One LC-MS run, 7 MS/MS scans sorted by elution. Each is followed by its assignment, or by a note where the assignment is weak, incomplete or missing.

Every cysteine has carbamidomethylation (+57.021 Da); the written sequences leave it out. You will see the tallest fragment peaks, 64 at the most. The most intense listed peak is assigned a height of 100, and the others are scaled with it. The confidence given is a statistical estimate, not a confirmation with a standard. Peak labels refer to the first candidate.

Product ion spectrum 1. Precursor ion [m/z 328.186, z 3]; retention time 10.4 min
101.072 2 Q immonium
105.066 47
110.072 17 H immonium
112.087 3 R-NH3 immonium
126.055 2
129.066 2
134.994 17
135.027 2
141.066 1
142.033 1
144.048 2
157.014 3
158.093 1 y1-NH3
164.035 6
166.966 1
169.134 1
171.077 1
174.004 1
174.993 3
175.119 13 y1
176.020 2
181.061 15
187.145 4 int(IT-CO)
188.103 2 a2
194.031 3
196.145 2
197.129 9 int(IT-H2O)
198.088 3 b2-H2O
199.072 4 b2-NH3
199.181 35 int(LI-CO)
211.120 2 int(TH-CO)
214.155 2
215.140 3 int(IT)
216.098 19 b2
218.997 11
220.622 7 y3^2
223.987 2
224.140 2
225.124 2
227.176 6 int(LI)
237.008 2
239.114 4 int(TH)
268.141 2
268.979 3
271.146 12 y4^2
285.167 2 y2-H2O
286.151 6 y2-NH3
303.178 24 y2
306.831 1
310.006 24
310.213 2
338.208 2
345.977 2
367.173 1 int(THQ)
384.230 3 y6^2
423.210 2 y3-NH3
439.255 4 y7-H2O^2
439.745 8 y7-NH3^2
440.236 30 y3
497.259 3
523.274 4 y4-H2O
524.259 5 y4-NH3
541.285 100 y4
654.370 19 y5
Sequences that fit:
  SQLITHQR | confident, 99%

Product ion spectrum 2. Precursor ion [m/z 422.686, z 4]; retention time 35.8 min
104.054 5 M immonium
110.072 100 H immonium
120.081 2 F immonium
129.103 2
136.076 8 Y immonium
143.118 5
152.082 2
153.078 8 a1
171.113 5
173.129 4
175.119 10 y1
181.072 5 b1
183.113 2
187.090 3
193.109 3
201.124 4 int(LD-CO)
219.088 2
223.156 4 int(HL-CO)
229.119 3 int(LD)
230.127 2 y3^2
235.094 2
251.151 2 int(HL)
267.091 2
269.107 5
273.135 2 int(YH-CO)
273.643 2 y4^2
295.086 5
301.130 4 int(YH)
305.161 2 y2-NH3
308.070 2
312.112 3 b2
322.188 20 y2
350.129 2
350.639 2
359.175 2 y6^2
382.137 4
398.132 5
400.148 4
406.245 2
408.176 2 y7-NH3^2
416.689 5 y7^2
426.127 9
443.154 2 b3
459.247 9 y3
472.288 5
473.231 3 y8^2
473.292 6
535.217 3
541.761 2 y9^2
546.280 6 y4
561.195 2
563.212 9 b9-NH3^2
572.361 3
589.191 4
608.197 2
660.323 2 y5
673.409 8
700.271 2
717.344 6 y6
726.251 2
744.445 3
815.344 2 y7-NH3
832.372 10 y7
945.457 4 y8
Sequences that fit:
  (carb)-HMMYHLDGNSHFR | confident, 99%

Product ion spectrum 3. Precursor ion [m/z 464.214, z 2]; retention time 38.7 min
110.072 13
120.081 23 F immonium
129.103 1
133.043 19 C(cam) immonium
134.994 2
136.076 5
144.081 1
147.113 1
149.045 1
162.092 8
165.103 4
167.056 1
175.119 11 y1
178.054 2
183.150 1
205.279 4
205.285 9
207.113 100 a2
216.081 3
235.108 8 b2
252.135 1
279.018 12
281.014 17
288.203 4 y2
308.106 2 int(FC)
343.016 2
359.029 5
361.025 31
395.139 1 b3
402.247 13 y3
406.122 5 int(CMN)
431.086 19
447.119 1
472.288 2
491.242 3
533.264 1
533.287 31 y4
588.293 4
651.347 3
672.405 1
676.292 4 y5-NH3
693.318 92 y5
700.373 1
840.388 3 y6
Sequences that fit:
  SFCMNLR | confident, 99%

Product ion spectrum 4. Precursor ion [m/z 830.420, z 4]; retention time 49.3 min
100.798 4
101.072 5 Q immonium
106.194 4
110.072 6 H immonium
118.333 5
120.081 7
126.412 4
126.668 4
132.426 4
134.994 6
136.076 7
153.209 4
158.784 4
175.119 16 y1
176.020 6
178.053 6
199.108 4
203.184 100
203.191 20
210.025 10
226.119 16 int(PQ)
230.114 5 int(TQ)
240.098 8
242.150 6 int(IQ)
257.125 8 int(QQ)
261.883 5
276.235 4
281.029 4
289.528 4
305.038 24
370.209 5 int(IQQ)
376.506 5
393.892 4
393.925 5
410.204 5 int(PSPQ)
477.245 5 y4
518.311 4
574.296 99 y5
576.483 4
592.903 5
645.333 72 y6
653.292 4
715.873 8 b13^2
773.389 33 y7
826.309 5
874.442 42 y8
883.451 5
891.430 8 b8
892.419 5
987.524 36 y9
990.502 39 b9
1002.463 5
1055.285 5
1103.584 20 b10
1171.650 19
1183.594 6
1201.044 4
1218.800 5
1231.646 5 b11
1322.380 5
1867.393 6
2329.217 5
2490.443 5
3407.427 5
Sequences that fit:
  LPNHDTNVVIQQAMPSPQSSSVITQAPSTNR via the M+1 peak | possible, 60%
  LPNHDTNVVIQQAMPSPQ(deam)SSSVITQAPSTNR | unlikely, 25%

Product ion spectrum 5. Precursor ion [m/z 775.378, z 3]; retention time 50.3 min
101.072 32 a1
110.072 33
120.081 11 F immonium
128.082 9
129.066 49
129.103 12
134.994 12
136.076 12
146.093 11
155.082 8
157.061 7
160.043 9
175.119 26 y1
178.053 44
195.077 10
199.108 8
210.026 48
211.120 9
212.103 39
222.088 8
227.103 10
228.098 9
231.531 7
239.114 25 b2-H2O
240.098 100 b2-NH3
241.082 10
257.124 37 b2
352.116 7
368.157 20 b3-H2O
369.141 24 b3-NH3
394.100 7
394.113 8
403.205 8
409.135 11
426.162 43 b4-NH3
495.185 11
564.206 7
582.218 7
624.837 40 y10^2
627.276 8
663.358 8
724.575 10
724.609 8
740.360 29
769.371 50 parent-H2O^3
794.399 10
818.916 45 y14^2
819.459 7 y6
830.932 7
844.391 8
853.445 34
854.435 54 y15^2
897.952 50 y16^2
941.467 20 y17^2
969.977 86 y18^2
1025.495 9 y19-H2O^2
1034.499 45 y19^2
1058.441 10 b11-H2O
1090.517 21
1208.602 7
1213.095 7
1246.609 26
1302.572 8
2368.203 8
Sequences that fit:
  QQEGSSASSVDLGQMFINNRR | probable, 90%

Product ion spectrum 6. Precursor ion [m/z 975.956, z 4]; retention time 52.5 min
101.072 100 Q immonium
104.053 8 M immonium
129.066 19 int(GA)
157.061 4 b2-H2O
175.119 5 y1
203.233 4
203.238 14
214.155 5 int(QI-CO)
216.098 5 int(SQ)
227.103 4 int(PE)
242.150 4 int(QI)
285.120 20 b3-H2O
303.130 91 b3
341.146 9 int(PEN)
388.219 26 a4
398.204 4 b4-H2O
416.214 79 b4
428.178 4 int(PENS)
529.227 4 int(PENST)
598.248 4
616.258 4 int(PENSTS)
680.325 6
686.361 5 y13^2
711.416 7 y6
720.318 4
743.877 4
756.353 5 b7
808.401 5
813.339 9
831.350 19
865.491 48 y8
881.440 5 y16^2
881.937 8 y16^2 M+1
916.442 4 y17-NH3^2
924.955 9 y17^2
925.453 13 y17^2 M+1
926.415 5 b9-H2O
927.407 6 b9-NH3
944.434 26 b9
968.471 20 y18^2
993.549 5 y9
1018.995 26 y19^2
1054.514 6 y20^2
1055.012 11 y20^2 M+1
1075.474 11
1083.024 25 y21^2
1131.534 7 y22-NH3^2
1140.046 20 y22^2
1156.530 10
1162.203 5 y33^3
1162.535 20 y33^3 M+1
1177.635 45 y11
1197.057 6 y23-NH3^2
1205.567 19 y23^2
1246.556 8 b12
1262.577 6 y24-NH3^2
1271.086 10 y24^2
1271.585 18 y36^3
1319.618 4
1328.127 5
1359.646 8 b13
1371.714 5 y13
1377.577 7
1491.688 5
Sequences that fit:
  SSQIPENSTSSQLMMNGATSSFENGHPSQPGPPQLTR via the M+1 peak | probable, 90%

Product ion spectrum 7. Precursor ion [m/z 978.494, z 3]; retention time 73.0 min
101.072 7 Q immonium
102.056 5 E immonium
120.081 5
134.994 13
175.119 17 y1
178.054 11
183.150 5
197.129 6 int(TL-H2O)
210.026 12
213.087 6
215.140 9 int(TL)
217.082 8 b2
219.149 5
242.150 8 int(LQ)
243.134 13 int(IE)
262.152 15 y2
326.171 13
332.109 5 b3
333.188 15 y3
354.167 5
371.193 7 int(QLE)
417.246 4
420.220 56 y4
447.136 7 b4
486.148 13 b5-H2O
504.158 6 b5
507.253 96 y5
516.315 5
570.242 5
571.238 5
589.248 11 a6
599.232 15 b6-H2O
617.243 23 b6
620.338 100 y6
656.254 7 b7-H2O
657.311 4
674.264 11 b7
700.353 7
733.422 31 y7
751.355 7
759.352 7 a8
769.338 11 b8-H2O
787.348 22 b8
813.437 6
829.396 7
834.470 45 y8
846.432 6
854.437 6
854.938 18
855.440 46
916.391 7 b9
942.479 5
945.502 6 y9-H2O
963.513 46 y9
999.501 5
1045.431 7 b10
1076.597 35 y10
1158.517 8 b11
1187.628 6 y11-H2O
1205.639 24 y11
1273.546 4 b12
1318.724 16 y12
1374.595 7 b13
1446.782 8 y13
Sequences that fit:
  SEDDGIGIEELDTLQLELETLLSSASR | confident, 99%

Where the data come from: The sample was taken from Homo sapiens. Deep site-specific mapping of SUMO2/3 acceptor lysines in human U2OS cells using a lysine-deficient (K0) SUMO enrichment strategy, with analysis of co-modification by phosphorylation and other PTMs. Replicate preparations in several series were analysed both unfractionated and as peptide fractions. Digestion protease: trypsin. How were the ions fragmented? By HCD.